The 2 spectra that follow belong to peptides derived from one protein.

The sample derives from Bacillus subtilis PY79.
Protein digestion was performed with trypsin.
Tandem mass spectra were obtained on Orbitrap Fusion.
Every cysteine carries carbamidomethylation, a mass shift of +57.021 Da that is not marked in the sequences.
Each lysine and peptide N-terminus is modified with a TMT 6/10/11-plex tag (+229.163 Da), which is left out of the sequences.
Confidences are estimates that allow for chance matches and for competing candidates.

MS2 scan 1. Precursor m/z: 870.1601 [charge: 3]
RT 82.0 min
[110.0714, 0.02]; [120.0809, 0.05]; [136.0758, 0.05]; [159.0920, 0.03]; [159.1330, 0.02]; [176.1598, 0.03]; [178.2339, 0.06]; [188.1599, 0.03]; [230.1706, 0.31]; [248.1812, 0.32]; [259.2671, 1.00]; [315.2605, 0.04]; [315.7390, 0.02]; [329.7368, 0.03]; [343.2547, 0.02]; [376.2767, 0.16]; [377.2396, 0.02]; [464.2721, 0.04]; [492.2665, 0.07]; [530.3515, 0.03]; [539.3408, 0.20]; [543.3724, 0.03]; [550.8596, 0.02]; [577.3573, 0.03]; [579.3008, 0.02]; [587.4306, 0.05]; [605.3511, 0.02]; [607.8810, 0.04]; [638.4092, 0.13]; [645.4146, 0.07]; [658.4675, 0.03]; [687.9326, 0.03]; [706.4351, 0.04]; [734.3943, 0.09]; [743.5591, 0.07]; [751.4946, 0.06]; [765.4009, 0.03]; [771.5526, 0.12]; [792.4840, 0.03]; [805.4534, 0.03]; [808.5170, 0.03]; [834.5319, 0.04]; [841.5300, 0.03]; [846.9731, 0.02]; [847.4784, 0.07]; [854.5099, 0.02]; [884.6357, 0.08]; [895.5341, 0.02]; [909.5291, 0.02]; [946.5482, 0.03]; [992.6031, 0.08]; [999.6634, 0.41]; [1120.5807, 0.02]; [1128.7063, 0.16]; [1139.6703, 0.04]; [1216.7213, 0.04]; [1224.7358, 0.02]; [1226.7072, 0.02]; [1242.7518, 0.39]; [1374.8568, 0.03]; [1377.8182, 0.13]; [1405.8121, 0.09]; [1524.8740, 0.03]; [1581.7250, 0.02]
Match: KALLDENYFGTM(ox)LVYK
Confidence: confident, 99%
Explained peaks: immonium F (120.0809), immonium Y (136.0758), intact tag (230.1706), b2^2 (329.7368), y1 (376.2767), y2 (539.3408), b1 (587.4306), y3 (638.4092), b2 (658.4675), a3 (743.5591), y4 (751.4946), b3 (771.5526), b10^2 (805.4534), y5-64 (834.5319), b11-18^2 (846.9731), b4 (884.6357), y7-64 (992.6031), b5 (999.6634), b6 (1128.7063), y8-64 (1139.6703), b7-18 (1224.7358), b7 (1242.7518), a8 (1377.8182), b8 (1405.8121)

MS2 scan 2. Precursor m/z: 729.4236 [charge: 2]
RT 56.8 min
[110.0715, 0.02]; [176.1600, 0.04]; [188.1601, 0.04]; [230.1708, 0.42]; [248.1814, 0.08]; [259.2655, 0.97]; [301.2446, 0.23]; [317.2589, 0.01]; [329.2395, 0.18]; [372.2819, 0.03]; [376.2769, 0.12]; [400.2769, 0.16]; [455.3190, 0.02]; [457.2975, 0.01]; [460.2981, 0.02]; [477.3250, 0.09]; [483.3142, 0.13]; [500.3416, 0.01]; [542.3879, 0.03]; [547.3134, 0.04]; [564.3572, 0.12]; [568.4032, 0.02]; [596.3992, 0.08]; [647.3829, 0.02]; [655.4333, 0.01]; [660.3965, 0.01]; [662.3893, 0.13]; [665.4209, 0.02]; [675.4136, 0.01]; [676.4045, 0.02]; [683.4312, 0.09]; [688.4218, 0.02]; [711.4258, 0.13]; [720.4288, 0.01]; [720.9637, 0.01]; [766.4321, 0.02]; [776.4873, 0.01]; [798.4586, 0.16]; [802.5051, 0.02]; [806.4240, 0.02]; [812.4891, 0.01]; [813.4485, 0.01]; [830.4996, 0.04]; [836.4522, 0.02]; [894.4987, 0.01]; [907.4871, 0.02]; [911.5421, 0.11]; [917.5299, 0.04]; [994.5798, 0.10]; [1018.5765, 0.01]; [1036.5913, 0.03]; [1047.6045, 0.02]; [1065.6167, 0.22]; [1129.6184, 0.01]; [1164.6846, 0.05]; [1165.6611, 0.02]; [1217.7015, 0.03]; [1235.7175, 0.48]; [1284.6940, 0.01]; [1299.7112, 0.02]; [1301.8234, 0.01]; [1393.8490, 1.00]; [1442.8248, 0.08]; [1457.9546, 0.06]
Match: VAM(ox)LSFSTK
Confidence: confident, 99%
Explained peaks: intact tag (230.1708), a1 (301.2446), b1 (329.2395), a2 (372.2819), y1 (376.2769), b2 (400.2769), y2-17 (460.2981), y2 (477.3250), b3-64 (483.3142), b3 (547.3134), y3 (564.3572), b4-64 (596.3992), b4 (660.3965), b5-64 (683.4312), y4 (711.4258), prec-18^2 (720.4288), y5 (798.4586), b6-64 (830.4996), b6 (894.4987), y6 (911.5421), b7-64 (917.5299), y7-64 (994.5798), b8-64 (1018.5765), y8-64 (1065.6167), y8 (1129.6184)

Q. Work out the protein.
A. Phosphate acetyltransferase (pta, P39646).

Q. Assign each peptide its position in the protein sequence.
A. KALLDENYFGTMLVYK (100-115), VAMLSFSTK (198-206).

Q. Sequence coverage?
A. Residue count: 25 covered of 323 total (8%).